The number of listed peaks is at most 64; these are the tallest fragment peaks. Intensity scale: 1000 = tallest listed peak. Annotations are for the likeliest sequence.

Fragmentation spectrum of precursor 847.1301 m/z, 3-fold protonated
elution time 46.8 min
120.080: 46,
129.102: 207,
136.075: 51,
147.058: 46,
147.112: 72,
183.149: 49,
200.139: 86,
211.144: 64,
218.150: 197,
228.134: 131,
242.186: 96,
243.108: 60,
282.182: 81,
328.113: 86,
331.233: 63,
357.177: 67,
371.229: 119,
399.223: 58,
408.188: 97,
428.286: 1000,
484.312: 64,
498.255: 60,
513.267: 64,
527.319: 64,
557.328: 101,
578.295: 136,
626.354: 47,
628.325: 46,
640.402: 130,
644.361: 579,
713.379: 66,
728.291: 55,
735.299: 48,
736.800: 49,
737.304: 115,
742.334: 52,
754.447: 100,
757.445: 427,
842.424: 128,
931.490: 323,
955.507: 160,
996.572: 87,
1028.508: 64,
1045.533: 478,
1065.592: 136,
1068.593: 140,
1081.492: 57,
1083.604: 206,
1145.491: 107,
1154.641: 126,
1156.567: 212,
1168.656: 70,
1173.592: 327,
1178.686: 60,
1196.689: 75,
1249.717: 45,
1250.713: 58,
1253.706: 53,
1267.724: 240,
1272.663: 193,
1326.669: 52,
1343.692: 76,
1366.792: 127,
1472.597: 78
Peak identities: y_1 +K 147.11; y_2 +A 218.15; y_3 +L 331.23; y_4 +P 428.29; y_5 +E 557.33; y_6 +S 644.36; y_7 +I 757.45; y_8 +C(pam) 931.49; y_9 +N 1045.53; y_10 +Q 1173.59; y_11 +V 1272.66; y_12 +A 1343.69; b_2 +IK 242.19; b_3 +E 371.23; b_4 +I 484.31; b_6 +GV 640.40; b_7 +N 754.45; b_9 +LE 996.57; b_10 +S 1083.60; b_11 +L 1196.69; b_12 +A 1267.72; b_13 +V 1366.79; y_1-H2O 129.10; y_2-H2O 200.14; y_6-H2O 626.35; y_9-NH3 1028.51; y_10-NH3 1156.57; y_10-H2O^2+ 578.30; y_11-NH3^2+ 628.33; y_12-NH3 1326.67; b_10-H2O 1065.59; b_11-H2O 1178.69; b_12-H2O 1249.72; internal PL-CO 183.15; internal PL 211.14; internal NL 228.13; internal QN 243.11; internal PLA 282.18; internal NLE 357.18; internal EIGV 399.22; b_12-H2O M+1 1250.71
Putative peptide: IKEIGVNLESLAVQNC(pam)ISEPLAK
Reliability: very likely
Modifications: propionamide on C16
Calculated monoisotopic mass: 2538.3727 Da
Share of listed intensity explained: 79%
Measured neutral mass: 2538.368 Da
Stretches of unproven order: I1-K2, G5-V6, L8-E9

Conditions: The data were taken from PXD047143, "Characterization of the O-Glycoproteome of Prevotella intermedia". Sample origin: Prevotella intermedia ATCC 25611 = DSM 20706. Sample conditions: strain: ATCC 25611. Protein digestion was performed with trypsin. Instrument for these spectra: Orbitrap Fusion Lumos.